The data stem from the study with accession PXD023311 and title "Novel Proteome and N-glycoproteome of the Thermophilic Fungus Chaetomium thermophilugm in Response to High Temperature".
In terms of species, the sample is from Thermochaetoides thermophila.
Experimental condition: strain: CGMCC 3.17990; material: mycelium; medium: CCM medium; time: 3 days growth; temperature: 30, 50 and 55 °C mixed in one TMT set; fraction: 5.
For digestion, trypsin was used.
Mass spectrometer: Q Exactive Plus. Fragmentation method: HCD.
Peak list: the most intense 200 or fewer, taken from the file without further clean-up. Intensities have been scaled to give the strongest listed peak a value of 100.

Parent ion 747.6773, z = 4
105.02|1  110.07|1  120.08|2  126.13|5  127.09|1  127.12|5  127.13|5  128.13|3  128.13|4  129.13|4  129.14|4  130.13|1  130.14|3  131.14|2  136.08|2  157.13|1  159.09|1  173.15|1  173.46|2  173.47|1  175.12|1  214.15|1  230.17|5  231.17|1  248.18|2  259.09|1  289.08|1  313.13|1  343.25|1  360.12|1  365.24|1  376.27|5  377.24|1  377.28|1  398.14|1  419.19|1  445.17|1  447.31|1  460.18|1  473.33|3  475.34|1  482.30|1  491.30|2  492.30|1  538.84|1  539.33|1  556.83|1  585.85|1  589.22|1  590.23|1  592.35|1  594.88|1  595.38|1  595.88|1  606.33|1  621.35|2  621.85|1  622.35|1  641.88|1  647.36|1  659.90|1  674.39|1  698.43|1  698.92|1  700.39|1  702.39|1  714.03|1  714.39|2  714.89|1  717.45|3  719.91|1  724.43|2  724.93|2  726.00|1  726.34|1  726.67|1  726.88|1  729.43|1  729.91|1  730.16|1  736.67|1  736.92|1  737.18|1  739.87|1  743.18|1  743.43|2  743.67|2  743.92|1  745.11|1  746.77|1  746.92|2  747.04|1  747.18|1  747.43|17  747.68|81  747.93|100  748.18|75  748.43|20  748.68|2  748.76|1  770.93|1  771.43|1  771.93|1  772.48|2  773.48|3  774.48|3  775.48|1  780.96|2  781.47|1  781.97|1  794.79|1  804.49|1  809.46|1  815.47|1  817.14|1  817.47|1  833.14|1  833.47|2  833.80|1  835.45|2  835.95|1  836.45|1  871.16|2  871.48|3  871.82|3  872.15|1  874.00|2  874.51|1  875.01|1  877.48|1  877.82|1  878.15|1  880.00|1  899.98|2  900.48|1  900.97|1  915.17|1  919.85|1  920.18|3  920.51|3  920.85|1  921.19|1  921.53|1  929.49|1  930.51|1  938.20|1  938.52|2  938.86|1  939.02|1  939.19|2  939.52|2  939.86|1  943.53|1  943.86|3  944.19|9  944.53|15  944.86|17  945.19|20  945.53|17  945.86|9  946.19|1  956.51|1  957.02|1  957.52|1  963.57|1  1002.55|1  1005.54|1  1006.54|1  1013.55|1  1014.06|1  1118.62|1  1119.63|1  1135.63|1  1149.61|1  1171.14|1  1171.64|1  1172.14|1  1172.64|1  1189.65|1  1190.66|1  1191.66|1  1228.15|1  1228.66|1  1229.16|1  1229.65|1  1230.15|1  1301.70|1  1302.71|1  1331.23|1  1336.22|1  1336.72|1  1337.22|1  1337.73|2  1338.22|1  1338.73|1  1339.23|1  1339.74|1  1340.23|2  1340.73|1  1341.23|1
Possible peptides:
  [TMT6plex]-FYTNK[TMT6plex]EWIEEIIK[TMT6plex]DDK[TMT6plex] (confidence 99%)
PTMs: a TMT 6/10/11-plex tag on the N-terminus, a TMT 6/10/11-plex tag on K5, a TMT 6/10/11-plex tag on K13 and a TMT 6/10/11-plex tag on K16
Theoretical neutral mass: 2986.6827 Da
Error: -0.9 ppm
Matched intensity: 64%
Backbone bonds with an ion: 13 of 15
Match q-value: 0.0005
Protein: leucine--tRNA ligase (CTHT_0015400, G0S1Z5)
Species: Chaetomium thermophilum
Order taken from the database: Y2-N4
Assigned peaks: 120.08: imm. F, 126.13: tag reporter, 127.12: tag reporter, 127.13: tag reporter, 128.13: tag reporter, 128.13: tag reporter, 129.13: tag reporter, 129.14: tag reporter, 130.13: tag reporter, 130.14: tag reporter, 131.14: tag reporter, 136.08: imm. Y, 159.09: imm. W, 230.17: intact tag, 231.17: intact tag iso1, 376.27: y1, 377.24: b1, 377.28: y1 iso1, 482.30: y4^2, 491.30: y2, 492.30: y2 iso1, 538.84: y5^2, 539.33: y5^2 iso1, 556.83: b5^2, 595.38: y6^2, 595.88: y6^2 iso1, 606.33: y3, 621.35: b6^2, 621.85: b6^2 iso1, 622.35: b6^2 iso2, 659.90: y7^2, 714.39: b7^2, 714.89: b7^2 iso1, 724.43: y8^2, 724.93: y8^2 iso1, 743.18: precursor-18^4, 743.43: precursor-17^4, 743.67: precursor-17^4 iso1, 745.11: y12^3, 747.68: precursor^4, 747.93: precursor^4 iso1, 748.18: precursor^4 iso2, 748.43: precursor^4 iso3, 770.93: b8^2, 771.43: b8^2 iso1, 771.93: b8^2 iso2, 780.96: y9^2, 794.79: b13^3, 833.14: b14^3, 833.47: b14^3 iso1, 833.80: b14^3 iso2, 835.45: b9^2, 835.95: b9^2 iso1, 836.45: b9^2 iso2, 871.16: y15^3, 871.48: b15^3, 871.82: b15^3 iso1, 872.15: b15^3 iso2, 874.00: y10^2, 899.98: b10^2, 900.48: b10^2 iso1, 900.97: b10^2 iso2, 938.52: y11^2, 939.02: y11^2 iso1, 956.51: b11^2, 957.02: b11^2 iso1, 957.52: b11^2 iso2